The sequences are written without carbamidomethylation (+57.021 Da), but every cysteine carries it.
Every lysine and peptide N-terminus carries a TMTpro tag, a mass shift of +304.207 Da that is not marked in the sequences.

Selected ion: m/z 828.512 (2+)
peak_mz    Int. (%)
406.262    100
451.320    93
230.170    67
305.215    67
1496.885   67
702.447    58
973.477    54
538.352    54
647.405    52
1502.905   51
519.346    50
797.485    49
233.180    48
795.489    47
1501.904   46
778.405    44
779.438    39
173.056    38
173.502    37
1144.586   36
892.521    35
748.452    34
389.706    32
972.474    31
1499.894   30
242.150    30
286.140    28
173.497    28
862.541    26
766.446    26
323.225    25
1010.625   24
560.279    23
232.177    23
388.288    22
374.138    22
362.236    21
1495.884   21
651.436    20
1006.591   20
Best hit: TIQTLGSLSK [confident]
Bond coverage: 8 of 9
Source protein: Ras GTPase-activating protein 3 (Rasa3, Q9QYJ2)
Taxon: Rattus norvegicus
Measured neutral mass: 1655.009 Da
Order taken from the database: G6-S7
Fragment matches: 406.26 = b1; 451.32 = y1; 305.22 = whole tag; 538.35 = y2; 647.41 = b3; 519.35 = b2; 795.49 = y5; 748.45 = b4; 651.44 = y3

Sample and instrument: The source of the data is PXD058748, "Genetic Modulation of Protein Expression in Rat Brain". Origin (species): Rattus norvegicus. The sample: material: whole brain. enzyme=trypsin. Peptides were fragmented with HCD and the spectra were recorded on Orbitrap Fusion.